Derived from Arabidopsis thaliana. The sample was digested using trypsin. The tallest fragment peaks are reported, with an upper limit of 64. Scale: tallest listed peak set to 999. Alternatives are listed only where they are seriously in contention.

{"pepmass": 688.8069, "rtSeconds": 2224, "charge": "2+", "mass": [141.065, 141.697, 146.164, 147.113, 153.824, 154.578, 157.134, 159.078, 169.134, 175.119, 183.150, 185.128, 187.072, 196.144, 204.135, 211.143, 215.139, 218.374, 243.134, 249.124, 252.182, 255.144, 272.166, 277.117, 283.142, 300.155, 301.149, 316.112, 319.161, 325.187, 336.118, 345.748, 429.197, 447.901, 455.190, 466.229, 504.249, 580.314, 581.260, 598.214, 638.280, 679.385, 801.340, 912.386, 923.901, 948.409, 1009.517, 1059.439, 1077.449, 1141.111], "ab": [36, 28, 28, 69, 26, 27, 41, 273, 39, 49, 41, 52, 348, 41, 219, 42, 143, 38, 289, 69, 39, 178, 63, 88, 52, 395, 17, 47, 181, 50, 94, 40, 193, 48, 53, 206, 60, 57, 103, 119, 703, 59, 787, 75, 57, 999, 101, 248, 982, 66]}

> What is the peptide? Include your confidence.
{"DAIEFYGDFDGK": "firm, 99%"}

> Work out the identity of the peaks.
147.113 [y1] | 157.134 [AI-CO internal] | 159.078 [a2] | 185.128 [AI internal] | 187.072 [b2] | 204.135 [y2] | 215.139 [IE-CO internal] | 243.134 [IE internal] | 249.124 [EF-CO internal] | 277.117 [EF internal] | 300.155 [b3] | 301.149 [y3-H2O] | 319.161 [y3] | 336.118 [YGD internal] | 429.197 [b4] | 466.229 [y4] | 581.260 [y5] | 638.280 [y6] | 801.340 [y7] | 948.409 [y8] | 1059.439 [y9-H2O] | 1077.449 [y9]

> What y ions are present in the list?
y1, y2, y3, y4, y5, y6, y7, y8 and y9.